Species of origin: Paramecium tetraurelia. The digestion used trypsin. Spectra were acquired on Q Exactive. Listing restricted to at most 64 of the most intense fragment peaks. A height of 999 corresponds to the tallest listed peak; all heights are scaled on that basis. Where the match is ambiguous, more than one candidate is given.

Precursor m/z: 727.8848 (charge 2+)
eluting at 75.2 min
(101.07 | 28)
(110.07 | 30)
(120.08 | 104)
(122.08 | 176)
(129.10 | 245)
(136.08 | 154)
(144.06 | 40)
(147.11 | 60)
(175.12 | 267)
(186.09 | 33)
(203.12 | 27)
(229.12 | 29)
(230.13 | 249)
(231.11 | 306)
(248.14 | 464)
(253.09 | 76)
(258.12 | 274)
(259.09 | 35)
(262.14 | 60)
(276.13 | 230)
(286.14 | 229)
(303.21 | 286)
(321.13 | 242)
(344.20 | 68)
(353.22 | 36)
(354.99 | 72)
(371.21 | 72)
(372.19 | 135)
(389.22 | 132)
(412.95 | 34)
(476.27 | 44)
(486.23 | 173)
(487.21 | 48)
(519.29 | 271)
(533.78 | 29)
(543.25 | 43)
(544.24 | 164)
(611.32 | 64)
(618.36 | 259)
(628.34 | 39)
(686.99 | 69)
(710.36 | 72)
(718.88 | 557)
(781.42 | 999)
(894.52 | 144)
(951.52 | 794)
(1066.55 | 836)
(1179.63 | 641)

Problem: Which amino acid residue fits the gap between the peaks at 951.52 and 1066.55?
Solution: Measured gap 115.03 versus residue mass 115.03: a match to aspartate (D).

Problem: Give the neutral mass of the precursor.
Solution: 1453.755 Da, i.e. (m/z − 1.00728) × 2.

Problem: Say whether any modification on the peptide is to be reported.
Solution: No modification to report.

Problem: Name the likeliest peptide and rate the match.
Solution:
* QFLDGIYVSEKR - near certain, 99%

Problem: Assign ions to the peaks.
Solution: a1 101.07, immonium F 120.08, immonium Y 136.08, y1 175.12, LD internal 229.12, a2 248.14, b2-H2O 258.12, b2 276.13, y2 303.21, b3-H2O 371.21, b3-NH3 372.19, b3 389.22, y8++ 476.27, b4-H2O 486.23, b4-NH3 487.21, y4 519.29, y9++ 533.78, b5-H2O 543.25, b5-NH3 544.24, y5 618.36, precursor-H2O++ 718.88, y6 781.42, y8 951.52, y9 1066.55, y10 1179.63